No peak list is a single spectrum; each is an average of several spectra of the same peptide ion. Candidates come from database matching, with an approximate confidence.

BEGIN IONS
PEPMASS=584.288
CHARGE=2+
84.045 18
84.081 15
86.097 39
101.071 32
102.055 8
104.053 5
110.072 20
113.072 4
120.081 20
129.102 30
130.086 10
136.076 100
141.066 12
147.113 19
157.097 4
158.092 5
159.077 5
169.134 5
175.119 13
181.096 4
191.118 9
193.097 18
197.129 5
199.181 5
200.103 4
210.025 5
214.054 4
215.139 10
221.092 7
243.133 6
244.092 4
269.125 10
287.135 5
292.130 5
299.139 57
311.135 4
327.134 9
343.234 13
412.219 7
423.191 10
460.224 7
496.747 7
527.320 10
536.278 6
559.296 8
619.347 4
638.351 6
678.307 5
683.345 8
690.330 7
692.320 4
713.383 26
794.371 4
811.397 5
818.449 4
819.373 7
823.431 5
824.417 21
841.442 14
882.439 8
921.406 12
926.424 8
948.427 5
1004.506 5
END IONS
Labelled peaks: 136.076: Y immonium, 299.139: a2, 101.071: Q immonium, 129.102: y1-18, 713.383: y7, 824.417: y8-17, 147.113: y1, 84.045: Q-17 immonium, 84.081: K-17 immonium, 841.442: y8, 343.234: y3, 130.086: y1-17, 527.320: y5, 327.134: b2, 412.219: y8-18^2+, 638.351: y6-18, 1004.506: y9, 823.431: y8-18
Suggested sequence: YYQGT(+27.99)PSPVK - 85% / YYQGTPS(+27.99)PVK - 10%
The doubt is over which residue is modified.
Molecular formula: C54H78N12O17 | Monoisotopic mass: 1166.5608 Da | Explained intensity: 52% | Taxon: Escherichia coli | Stretches of unproven order: G4-T5, P6-S7, P8-V9

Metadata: The specimen is from Escherichia coli. Fragmentation | HCD.